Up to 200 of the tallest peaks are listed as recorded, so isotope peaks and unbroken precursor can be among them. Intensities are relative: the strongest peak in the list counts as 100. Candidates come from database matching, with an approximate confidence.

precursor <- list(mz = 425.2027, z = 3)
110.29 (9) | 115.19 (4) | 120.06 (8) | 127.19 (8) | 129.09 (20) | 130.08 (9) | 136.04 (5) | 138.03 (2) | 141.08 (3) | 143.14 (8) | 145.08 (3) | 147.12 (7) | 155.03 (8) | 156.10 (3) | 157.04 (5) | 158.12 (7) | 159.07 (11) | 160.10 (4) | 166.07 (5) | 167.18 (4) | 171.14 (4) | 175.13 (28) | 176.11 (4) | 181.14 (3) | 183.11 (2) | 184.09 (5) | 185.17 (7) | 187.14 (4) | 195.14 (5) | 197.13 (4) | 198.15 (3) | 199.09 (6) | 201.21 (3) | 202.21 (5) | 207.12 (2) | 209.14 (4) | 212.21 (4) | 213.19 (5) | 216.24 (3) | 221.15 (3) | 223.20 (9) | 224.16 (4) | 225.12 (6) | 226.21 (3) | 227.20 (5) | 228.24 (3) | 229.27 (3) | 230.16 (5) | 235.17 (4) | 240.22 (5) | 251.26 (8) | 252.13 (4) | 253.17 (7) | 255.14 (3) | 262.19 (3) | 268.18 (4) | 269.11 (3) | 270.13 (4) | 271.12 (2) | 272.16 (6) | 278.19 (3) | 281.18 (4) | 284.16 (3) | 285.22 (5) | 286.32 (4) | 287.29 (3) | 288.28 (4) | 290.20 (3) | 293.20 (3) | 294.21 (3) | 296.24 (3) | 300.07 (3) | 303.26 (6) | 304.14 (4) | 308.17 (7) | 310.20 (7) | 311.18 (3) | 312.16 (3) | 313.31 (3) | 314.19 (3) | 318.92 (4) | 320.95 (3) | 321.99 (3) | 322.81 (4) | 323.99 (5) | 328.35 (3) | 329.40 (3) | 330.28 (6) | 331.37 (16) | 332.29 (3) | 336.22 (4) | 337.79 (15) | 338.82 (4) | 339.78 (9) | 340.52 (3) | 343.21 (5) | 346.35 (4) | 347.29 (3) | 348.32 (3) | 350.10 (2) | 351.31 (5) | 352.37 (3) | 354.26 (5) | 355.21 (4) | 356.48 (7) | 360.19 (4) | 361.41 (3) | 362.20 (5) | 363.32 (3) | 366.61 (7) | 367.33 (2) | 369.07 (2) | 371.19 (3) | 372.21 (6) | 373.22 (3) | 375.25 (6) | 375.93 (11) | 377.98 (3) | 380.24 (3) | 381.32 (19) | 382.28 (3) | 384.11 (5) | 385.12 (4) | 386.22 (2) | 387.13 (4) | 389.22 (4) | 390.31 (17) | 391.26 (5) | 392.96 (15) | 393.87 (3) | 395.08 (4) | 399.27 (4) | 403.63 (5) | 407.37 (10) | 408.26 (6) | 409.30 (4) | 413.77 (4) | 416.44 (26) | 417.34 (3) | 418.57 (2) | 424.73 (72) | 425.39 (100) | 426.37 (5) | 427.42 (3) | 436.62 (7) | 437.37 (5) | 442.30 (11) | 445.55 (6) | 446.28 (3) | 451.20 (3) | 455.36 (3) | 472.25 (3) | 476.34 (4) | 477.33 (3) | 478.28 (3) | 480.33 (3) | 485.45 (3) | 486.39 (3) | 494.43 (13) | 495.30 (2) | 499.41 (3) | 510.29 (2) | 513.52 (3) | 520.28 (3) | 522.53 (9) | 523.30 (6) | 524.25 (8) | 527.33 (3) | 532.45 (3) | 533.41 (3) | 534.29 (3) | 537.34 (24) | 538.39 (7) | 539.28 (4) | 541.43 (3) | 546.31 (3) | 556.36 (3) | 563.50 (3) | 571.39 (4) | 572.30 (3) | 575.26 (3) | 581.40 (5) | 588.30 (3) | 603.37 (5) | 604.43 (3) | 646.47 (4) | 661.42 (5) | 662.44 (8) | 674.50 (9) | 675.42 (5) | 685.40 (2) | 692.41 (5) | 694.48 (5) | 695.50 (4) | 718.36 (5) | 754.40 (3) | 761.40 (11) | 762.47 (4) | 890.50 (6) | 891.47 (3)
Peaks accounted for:
* 175.13 = y1
* 303.26 = y2
* 390.31 = y3
* 537.34 = y4
* 674.50 = y5
* 337.79 = y5++
* 761.40 = y6
* 381.32 = y6++
* 890.50 = y7
* 494.43 = y8++
* 120.06 = imm F
* 391.26 = y3 isotope
* 538.39 = y4 isotope
* 675.42 = y5 isotope
* 762.47 = y6 isotope
* 891.47 = y7 isotope
Assignment: NDGPESHFSKR
Match probability: 99%
Chemical formula: C53H80N18O19
Calculated monoisotopic mass: 1272.5847 Da
Mass error: +1.2 ppm
Cleavages seen: 8 of 10
Protein's organism: Escherichia coli
Precursor neutral mass: 1272.586 Da
Order taken from the database: N1-G3

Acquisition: The biological material was derived from Escherichia coli. Overnight Mueller-Hinton II broth cultures pelleted; lysis in deoxycholate buffer with heat and sonication, reduction, alkylation, acetone precipitation, trypsin digestion; nano-LC C18 90-min gradient, Orbitrap Fusion Lumos DDA, HCD with ion trap MS/MS. The sample: material: cell pellet; medium: Mueller-Hinton II broth; time: overnight culture. Digest: trypsin. Instrument used: Orbitrap Fusion Lumos. Fragmentation used: HCD. Expect fragment mass errors of up to 0.5 m/z.